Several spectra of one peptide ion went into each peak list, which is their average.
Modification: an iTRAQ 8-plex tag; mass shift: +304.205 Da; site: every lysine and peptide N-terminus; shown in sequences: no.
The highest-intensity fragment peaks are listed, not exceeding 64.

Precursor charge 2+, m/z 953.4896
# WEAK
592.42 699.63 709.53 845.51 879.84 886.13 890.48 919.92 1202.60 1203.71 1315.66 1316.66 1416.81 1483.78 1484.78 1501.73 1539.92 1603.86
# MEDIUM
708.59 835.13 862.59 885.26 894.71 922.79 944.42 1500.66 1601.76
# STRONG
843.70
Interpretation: TWGGRPENVNAAQTT
Estimated confidence: highly likely
Monoisotopic mass: 1904.9647 Da
From protein: Fructose-bisphosphate aldolase 2, chloroplastic (FBA2, Q944G9)
Location: 348-362
Protein's organism: Arabidopsis thaliana
Order not shown by the fragments: G3-R5, P6-N8, V9-N10, A11-Q13
Assignments:
b2: 592.42
b10++: 708.59
b13++: 843.70
b5-NH3: 845.51
b5: 862.59
b14-H2O++: 885.26
precursor-H2O++: 944.42
b8: 1202.60
b8 isotope: 1203.71
y14-NH3: 1483.78
y14-NH3 isotope: 1484.78
y14: 1500.66
y14 isotope: 1501.73
b12-H2O: 1539.92

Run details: Sample organism: Arabidopsis thaliana. Fragmentation was carried out by CID. Low-resolution MS/MS; allow 0.5 m/z on fragment masses.